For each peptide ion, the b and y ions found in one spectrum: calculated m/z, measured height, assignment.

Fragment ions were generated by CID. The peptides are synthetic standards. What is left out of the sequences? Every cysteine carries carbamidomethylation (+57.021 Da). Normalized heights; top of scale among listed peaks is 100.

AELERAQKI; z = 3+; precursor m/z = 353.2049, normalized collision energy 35
201.087|15 (b2)
308.200|1 (y5(2+))
372.722|8 (y6(2+))
429.264|100 (y7(2+))
493.785|10 (y8(2+))

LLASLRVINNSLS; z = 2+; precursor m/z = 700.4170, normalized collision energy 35
219.134|2 (y2)
227.175|2 (b2)
298.213|5 (b3)
306.166|2 (y3)
327.719|1 (b6(2+))
385.245|3 (b4)
420.209|3 (y4)
490.816|3 (b9(2+))
498.329|7 (b5)
508.298|2 (y9(2+))
534.252|32 (y5)
547.838|14 (b10(2+))
551.814|3 (y10(2+))
587.333|10 (y11(2+))
591.354|100 (b11(2+))
643.875|13 (y12(2+))
647.336|95 (y6)
654.430|15 (b6)
746.404|5 (y7)
753.498|19 (b7)
866.582|69 (b8)
902.505|9 (y8)
980.625|21 (b9)
1015.589|2 (y9)
1094.668|15 (b10)
1102.621|4 (y10)
1173.659|7 (y11)
1181.700|27 (b11)

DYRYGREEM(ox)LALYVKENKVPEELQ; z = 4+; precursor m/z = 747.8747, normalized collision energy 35
260.160|2 (y2)
470.717|2 (b7(2+))
535.239|5 (b8(2+))
598.262|2 (b4)
607.325|2 (y10(2+))
615.298|26 (y5)
665.298|2 (b10(2+))
678.331|7 (b16(3+))
683.691|5 (y17(3+))
700.817|5 (b11(2+))
714.367|12 (y6)
716.346|7 (b17(3+))
726.705|7 (y18(3+))
757.359|14 (b12(2+))
759.044|16 (b18(3+))
792.067|100 (b19(3+))
824.418|5 (b20(3+))
830.451|7 (y14(2+))
838.891|33 (b13(2+))
842.462|2 (y7)
867.432|14 (b21(3+))
888.425|42 (b14(2+))
910.446|77 (b22(3+))
952.472|9 (b15(2+))
956.505|7 (y8)
1085.547|7 (y9)
1187.597|5 (b19(2+))

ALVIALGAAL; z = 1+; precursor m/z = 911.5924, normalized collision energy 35
444.282|3 (y5)
468.318|3 (b5)
515.319|2 (y6)
581.402|7 (b6)
628.403|1 (y7)
638.424|7 (b7)
709.461|47 (b8)
780.498|100 (b9)
840.555|1 (y9)

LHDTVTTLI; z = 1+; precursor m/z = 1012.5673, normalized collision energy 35
366.177|2 (b3)
467.225|2 (b4)
566.293|15 (b5)
667.341|7 (b6)
768.389|20 (b7)
881.473|100 (b8)
899.483|3 (y8)

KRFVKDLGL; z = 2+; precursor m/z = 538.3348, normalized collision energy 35
189.123|6 (y2)
285.203|5 (b2)
302.207|12 (y3)
330.221|13 (b5(2+))
387.735|15 (b6(2+))
396.237|2 (y7(2+))
417.234|3 (y4)
432.272|3 (b3)
444.277|100 (b7(2+))
472.787|60 (b8(2+))
474.287|10 (y8(2+))
531.340|13 (b4)
545.329|5 (y5)
644.398|4 (y6)
659.435|40 (b5)
774.462|51 (b6)
791.466|7 (y7)
887.546|7 (b7)
944.568|2 (b8)
947.567|2 (y8)

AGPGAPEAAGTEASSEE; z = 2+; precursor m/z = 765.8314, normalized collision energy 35
277.103|5 (y2)
283.140|4 (b4)
354.177|57 (b5)
364.135|10 (y3)
451.167|17 (y4)
522.204|20 (y5)
580.273|38 (b7)
651.247|63 (y6)
722.347|89 (b9)
752.294|9 (y7)
779.368|9 (b10)
809.316|73 (y8)
880.353|65 (y9)
951.390|45 (y10)
1009.458|43 (b12)
1080.496|32 (b13)
1167.528|27 (b14)
1177.485|100 (y12)
1248.523|9 (y13)
1254.560|22 (b15)
1383.602|10 (b16)

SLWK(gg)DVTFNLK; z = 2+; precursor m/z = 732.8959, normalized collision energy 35
260.197|2 (y2)
372.687|45 (b5(2+))
374.240|20 (y3)
387.203|4 (b3)
472.745|2 (b7(2+))
521.308|9 (y4)
539.798|5 (y8(2+))
546.280|3 (b8(2+))
603.301|3 (b9(2+))
622.356|23 (y5)
629.341|10 (b4)
632.838|100 (y9(2+))
659.843|6 (b10(2+))
689.380|15 (y10(2+))
721.424|9 (y6)
744.367|3 (b5)
836.451|33 (y7)
843.436|12 (b6)
944.484|6 (b7)
1078.589|16 (y8)
1091.552|6 (b8)
1205.595|4 (b9)
1264.668|4 (y9)
1318.679|5 (b10)

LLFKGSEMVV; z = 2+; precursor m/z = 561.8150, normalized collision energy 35
217.155|7 (y2)
227.175|8 (b2)
348.195|3 (y3)
374.244|3 (b3)
375.197|1 (y7(2+))
448.731|3 (y8(2+))
453.741|16 (b8(2+))
477.238|4 (y4)
502.339|18 (b4)
503.276|100 (b9(2+))
505.273|8 (y9(2+))
621.291|3 (y6)
646.392|4 (b6)
749.386|5 (y7)
775.435|14 (b7)
896.455|24 (y8)
906.475|80 (b8)
1005.544|27 (b9)
1009.539|2 (y9)

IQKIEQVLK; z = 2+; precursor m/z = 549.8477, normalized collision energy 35
242.150|28 (b2)
260.197|5 (y2)
359.265|3 (y3)
370.245|5 (b3)
370.719|2 (b6(2+))
420.253|4 (b7(2+))
429.276|32 (y7(2+))
483.329|12 (b4)
487.324|11 (y4)
493.306|18 (y8(2+))
612.372|5 (b5)
616.366|26 (y5)
729.451|57 (y6)
740.430|2 (b6)
839.499|9 (b7)
857.545|100 (y7)
952.583|13 (b8)
985.604|2 (y8)

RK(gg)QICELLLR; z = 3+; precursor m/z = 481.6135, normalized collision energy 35
175.119|8 (y1)
200.127|1 (b2(2+))
257.689|2 (y4(2+))
264.156|10 (b3(2+))
288.203|29 (y2)
320.698|35 (b4(2+))
399.246|5 (b2)
400.713|56 (b5(2+))
401.287|94 (y3)
402.226|64 (y6(2+))
458.768|15 (y7(2+))
465.235|52 (b6(2+))
514.371|75 (y4)
521.777|48 (b7(2+))
522.797|29 (y8(2+))
527.305|30 (b3)
578.319|24 (b8(2+))
634.861|12 (b9(2+))
640.389|32 (b4)
643.414|100 (y5)
643.866|31 (y9(2+))
800.420|4 (b5)
803.444|45 (y6)
916.528|5 (y7)
929.462|2 (b6)

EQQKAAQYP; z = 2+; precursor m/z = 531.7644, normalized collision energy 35
258.108|5 (b2)
279.134|86 (y2)
293.153|5 (b5(2+))
386.167|2 (b3)
403.214|10 (y7(2+))
407.193|19 (y3)
467.243|7 (y8(2+))
474.233|43 (b8(2+))
478.230|26 (y4)
514.262|100 (b4)
549.267|10 (y5)
656.336|7 (b6)
677.362|7 (y6)
784.395|24 (b7)
805.420|17 (y7)
933.479|2 (y8)
947.458|31 (b8)

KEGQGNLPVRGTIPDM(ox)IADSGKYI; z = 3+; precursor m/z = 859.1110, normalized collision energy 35
295.165|7 (y2)
423.260|3 (y3)
480.282|3 (y4)
540.301|5 (b10(2+))
567.314|22 (y5)
568.812|7 (b11(2+))
613.292|5 (y11(2+))
614.289|3 (b6)
619.336|5 (b12(2+))
675.878|36 (b13(2+))
682.341|5 (y6)
724.404|2 (b14(2+))
727.373|9 (b7)
748.869|3 (y14(2+))
753.378|5 (y7)
781.918|28 (b15(2+))
824.426|5 (b8)
826.919|7 (y15(2+))
866.462|2 (y8)
911.978|21 (b17(2+))
923.495|2 (b9)
924.980|16 (y17(2+))
947.496|22 (b18(2+))
981.522|5 (y18(2+))
1005.010|100 (b19(2+))
1013.497|17 (y9)
1038.543|3 (y19(2+))
1048.526|22 (b20(2+))
1067.054|5 (y20(2+))
1077.036|29 (b21(2+))
1079.596|2 (b10)
1128.524|3 (y10)
1131.083|2 (y21(2+))
1141.084|81 (b22(2+))
1159.594|26 (y22(2+))
1222.616|5 (b23(2+))
1224.115|36 (y23(2+))
1225.577|36 (y11)
1350.749|14 (b13)
1562.828|2 (b15)

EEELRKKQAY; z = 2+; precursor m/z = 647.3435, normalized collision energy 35
381.177|10 (y3)
388.135|5 (b3)
453.780|29 (y7(2+))
457.259|14 (b7(2+))
509.272|38 (y4)
518.301|52 (y8(2+))
521.288|43 (b8(2+))
556.807|100 (b9(2+))
582.822|38 (y9(2+))
637.367|14 (y5)
657.320|10 (b5)
785.415|29 (b6)
793.468|10 (y6)
906.552|14 (y7)
913.510|43 (b7)